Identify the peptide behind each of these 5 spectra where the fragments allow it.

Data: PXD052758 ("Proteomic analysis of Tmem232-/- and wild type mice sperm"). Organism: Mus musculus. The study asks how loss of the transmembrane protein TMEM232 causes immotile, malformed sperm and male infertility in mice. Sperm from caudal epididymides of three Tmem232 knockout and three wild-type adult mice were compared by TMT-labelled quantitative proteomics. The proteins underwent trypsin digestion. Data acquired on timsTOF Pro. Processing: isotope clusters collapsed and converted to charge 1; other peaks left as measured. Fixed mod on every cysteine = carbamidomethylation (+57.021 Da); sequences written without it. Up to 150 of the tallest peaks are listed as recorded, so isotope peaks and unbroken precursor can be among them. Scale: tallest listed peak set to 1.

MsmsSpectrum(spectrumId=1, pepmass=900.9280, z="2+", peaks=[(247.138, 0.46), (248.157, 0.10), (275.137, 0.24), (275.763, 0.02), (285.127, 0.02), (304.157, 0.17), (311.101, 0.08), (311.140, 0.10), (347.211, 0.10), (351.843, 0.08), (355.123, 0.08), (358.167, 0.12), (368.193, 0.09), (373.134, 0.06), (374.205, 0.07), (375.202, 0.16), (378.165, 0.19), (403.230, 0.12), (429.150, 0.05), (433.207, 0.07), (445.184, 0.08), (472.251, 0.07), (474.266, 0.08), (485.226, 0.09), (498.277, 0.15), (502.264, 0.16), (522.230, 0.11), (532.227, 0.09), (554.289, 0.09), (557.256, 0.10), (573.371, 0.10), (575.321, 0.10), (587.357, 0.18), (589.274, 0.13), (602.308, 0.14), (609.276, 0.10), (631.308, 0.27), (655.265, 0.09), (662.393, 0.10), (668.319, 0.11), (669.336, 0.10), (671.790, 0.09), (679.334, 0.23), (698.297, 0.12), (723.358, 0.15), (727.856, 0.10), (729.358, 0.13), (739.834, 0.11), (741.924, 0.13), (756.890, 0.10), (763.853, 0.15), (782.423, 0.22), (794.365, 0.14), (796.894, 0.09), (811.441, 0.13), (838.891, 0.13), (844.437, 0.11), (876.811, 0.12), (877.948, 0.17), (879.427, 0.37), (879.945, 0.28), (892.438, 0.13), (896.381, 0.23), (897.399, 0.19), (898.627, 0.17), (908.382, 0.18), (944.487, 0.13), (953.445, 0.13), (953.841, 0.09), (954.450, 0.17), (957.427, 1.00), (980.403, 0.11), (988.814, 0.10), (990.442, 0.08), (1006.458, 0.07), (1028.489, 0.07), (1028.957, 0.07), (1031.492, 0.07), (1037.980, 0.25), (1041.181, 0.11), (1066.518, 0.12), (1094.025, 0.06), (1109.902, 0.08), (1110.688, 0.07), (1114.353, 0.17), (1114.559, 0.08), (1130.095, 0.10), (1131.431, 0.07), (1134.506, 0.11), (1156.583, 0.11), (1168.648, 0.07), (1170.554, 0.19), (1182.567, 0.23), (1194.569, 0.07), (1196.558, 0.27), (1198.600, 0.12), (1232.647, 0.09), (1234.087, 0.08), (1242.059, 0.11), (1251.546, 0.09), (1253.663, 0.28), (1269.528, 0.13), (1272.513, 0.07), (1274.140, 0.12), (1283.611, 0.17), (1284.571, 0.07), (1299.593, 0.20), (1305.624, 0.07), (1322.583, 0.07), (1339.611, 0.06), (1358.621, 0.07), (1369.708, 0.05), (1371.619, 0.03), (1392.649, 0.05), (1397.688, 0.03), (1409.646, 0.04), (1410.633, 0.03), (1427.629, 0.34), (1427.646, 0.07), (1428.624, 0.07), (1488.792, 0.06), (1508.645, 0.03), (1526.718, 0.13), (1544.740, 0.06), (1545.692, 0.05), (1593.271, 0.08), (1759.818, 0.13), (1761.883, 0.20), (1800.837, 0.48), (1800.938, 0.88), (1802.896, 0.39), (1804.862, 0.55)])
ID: (+26)-TFVQENVYDEFVER
Posterior probability: 85%
Not ruled out: something unlisted, 15%
Calculated monoisotopic mass: 1799.8366 Da
Backbone bonds with an ion: 10 of 13
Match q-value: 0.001
Order not fixed by the main ion series: T1-F2, N6-V7, E13-R14
Matched peaks: y2 (304.157), y3 (403.230), y5 (679.334), y6 (794.365), y7 (957.427), y9 (1170.554), y10 (1299.593), y11 (1427.646), y12 (1526.718), y12++ (763.853), b2 (275.137), b3 (374.205), b4 (502.264), b5 (631.308), b10 (1251.546), y11-H2O (1409.646), b8-NH3 (990.442), a2 (247.138), a4 (474.266), prec (1800.837)

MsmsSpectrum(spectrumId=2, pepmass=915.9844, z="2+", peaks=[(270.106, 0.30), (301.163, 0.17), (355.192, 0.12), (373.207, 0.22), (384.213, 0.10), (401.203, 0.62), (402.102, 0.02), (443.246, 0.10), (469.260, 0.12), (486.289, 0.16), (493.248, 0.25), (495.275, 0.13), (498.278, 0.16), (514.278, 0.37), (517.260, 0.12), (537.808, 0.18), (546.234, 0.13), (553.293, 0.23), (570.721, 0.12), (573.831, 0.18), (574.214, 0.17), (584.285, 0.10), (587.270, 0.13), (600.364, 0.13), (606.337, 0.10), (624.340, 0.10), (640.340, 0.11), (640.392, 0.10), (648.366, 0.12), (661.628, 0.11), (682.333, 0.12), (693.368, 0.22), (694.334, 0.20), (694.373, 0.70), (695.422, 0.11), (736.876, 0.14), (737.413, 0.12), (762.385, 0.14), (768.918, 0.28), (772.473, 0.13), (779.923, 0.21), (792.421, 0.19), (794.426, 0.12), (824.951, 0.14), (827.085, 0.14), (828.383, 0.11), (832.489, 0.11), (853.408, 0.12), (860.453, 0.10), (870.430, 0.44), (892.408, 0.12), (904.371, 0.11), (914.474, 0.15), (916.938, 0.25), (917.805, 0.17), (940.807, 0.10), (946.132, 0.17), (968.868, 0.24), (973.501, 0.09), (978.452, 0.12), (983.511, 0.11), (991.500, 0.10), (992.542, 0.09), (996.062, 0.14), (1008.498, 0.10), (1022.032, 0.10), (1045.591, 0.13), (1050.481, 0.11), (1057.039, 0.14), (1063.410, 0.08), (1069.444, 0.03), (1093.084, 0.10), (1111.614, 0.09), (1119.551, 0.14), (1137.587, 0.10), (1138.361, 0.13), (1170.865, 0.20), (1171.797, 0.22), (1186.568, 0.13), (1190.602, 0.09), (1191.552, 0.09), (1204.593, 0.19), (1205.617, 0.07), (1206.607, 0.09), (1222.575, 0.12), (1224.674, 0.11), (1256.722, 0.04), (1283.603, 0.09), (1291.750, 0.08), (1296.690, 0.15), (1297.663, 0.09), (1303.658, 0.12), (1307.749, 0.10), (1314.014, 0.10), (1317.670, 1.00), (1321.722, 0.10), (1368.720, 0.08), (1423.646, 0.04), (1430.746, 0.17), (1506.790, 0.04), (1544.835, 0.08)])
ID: ATDLLLD(-h2o)DSLVSLFGNR
Posterior probability: 45%
Not ruled out: ATDLLLDD(-h2o)SLVSLFGNR, 45%
Localization is not certain.
Matched peaks, taking the likeliest candidate: y4 (493.248), y5 (606.337), y6 (693.368), y7 (792.421), y9 (992.542), y11 (1204.593), y12 (1317.670), y13 (1430.746), b4 (401.203), b5 (514.278), y11-H2O (1186.568), b3-H2O (270.106), a4 (373.207), a5 (486.289), internal TDLL (443.246)

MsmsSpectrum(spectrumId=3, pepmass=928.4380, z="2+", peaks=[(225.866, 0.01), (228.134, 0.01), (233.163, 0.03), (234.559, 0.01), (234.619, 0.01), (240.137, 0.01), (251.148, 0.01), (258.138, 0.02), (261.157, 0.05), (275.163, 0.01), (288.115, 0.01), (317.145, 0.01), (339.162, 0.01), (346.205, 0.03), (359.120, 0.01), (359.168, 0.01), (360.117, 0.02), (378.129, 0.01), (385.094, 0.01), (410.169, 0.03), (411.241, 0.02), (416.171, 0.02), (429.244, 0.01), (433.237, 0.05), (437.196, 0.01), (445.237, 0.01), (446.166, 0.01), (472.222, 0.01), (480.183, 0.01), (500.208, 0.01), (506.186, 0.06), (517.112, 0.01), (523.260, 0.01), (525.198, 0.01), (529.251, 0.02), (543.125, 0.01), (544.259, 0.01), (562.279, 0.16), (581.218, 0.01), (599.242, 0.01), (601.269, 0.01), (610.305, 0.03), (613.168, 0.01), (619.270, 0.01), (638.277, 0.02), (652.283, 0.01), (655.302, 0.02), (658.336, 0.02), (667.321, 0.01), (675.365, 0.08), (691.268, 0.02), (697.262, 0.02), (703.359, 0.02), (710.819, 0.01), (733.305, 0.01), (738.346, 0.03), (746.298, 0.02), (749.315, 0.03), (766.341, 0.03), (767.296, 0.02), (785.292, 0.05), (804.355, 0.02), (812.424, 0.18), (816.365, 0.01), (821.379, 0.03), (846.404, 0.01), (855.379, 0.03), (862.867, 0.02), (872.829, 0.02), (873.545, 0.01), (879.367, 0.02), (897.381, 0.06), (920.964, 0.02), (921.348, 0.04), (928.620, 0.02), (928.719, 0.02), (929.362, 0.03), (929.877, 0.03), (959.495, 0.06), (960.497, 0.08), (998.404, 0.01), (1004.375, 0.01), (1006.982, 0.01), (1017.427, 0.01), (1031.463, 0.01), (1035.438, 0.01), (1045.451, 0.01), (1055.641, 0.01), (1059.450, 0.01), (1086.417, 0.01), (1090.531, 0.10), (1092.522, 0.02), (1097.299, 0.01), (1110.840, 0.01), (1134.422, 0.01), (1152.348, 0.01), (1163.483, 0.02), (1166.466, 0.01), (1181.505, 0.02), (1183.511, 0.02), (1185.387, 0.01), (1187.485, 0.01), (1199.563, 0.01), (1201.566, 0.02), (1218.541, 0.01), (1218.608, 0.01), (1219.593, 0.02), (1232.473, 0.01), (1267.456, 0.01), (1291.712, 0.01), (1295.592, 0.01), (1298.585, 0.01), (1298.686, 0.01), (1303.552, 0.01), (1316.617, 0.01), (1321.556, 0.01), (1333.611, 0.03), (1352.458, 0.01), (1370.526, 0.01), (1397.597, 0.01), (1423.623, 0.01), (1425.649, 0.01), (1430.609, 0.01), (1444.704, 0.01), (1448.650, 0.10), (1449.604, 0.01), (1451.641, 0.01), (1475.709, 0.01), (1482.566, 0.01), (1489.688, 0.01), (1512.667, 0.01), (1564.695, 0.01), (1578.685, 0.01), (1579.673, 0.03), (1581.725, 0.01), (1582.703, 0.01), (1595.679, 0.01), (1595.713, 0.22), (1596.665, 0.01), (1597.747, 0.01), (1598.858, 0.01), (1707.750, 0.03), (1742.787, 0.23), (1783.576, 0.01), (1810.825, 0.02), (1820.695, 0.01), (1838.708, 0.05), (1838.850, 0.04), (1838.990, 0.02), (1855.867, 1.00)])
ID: IFFDDQMFHIESAQK
Posterior probability: 99%
Calculated monoisotopic mass: 1854.8611 Da
Backbone bonds with an ion: 14 of 14
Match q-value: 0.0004
Order not fixed by the main ion series: none
Matched peaks: y3 (346.205), y4 (433.237), y5 (562.279), y6 (675.365), y7 (812.424), y8 (959.495), y9 (1090.531), y10 (1218.608), y11 (1333.611), y11++ (667.321), y12 (1448.650), y13 (1595.713), y14 (1742.787), b2 (261.157), b4 (523.260), b5 (638.277), b6 (766.341), b7 (897.381), b9 (1181.505), b11 (1423.623), b13 (1581.725), b14++ (855.379), y6-NH3 (658.336), y10-NH3 (1201.566), y12-H2O (1430.609), y13-NH3 (1578.685), b6-NH3 (749.315), b7-H2O (879.367), b9-H2O (1163.483), b13-NH3 (1564.695), a2 (233.163), a6 (738.346), prec (1855.867), internal HI (251.148), internal DDQ (359.120), internal FDD (378.129), internal FFD (410.169), internal MFH (416.171), internal FDDQ (506.186), internal FFDD (525.198)

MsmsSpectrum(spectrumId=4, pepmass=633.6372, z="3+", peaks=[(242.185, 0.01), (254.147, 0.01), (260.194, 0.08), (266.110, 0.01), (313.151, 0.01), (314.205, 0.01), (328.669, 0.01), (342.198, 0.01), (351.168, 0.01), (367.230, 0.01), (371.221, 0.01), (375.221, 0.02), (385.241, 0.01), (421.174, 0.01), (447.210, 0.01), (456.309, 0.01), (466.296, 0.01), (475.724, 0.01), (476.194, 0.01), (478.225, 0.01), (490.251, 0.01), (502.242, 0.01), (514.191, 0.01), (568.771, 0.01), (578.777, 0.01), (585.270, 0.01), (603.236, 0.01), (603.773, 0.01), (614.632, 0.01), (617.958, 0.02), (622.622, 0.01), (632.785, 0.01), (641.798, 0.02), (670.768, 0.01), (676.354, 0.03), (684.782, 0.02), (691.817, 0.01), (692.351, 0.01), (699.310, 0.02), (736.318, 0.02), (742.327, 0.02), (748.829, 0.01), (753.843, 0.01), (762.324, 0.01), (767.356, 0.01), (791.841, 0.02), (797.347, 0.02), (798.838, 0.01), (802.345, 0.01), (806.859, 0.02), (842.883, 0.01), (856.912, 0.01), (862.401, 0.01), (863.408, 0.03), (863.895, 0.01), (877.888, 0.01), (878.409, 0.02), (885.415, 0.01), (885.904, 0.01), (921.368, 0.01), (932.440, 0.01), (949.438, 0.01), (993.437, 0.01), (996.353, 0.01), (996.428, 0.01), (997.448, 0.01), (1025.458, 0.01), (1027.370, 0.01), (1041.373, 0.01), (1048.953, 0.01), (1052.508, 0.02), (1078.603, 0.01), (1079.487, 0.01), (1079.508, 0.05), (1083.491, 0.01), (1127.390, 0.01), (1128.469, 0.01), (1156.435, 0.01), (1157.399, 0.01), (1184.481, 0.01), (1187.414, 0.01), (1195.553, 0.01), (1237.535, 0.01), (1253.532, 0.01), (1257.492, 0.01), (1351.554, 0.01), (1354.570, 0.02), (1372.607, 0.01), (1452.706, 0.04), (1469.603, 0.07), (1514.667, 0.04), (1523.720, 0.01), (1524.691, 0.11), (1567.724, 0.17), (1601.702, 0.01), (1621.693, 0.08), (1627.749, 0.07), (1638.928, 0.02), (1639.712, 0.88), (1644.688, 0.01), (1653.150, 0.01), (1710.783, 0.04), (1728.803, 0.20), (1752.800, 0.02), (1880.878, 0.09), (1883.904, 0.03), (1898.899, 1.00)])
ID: GLTLVELWEGSSVDDIK + a calcium ion in place of two protons (+37.947 Da) (site open)
Posterior probability: 90%
Matched peaks: y2 (260.194), y3 (375.221), y4 (490.251), y6 (676.354), y9 (949.438), y13 (1514.667), y14 (1627.749), y15 (1728.803), y16+++ (614.632), b4 (385.241), b9 (1079.508), b14 (1524.691), b15 (1639.712), b16 (1752.800), y2-H2O (242.185), y13-H2O++ (748.829), y15-H2O (1710.783), b3-H2O (254.147), b4-H2O (367.230), b5-H2O (466.296), b15-H2O (1621.693), prec (1898.899), internal TLV (314.205)

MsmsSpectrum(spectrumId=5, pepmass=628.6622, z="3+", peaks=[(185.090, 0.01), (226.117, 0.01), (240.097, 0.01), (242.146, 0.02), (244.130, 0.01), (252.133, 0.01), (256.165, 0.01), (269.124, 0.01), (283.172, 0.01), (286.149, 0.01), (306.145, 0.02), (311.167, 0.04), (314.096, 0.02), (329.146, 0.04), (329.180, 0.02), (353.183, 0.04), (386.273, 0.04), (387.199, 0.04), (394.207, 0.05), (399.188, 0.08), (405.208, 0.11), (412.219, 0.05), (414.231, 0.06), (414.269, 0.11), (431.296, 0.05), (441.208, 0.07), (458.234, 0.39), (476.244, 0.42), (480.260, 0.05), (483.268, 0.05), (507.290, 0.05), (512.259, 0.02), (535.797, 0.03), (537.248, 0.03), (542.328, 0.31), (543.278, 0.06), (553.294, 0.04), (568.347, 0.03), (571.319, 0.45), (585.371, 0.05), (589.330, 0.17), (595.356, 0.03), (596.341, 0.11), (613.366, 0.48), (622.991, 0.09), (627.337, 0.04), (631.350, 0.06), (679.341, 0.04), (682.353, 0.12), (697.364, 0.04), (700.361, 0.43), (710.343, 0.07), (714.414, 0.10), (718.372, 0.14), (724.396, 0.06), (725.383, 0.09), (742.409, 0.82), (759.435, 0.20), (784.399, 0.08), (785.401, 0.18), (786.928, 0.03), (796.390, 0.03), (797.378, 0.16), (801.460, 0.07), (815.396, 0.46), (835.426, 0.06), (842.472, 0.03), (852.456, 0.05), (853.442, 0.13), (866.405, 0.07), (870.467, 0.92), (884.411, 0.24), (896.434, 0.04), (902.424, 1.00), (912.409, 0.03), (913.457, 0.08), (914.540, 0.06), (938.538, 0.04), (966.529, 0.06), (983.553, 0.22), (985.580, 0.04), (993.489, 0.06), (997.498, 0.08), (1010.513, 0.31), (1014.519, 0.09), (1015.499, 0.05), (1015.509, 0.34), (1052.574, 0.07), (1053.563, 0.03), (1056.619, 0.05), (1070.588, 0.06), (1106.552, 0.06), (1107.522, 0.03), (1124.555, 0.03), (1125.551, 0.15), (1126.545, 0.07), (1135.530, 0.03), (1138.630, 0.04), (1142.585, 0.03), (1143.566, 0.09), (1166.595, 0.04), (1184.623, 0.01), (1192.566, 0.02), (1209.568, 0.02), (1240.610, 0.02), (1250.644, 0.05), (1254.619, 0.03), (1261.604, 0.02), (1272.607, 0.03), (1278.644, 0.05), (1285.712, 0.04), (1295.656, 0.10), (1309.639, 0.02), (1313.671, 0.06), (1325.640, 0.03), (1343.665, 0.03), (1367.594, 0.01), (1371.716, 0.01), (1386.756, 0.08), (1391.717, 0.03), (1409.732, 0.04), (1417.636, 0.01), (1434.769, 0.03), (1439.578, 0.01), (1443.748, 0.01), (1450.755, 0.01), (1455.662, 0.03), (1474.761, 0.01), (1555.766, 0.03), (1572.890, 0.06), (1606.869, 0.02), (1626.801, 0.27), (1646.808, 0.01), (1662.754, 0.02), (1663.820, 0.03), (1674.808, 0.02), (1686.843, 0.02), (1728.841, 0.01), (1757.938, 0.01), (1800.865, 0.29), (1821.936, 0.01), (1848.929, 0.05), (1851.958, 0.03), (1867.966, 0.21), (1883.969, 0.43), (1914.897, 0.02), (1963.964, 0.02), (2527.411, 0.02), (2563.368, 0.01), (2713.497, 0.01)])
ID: no reliable match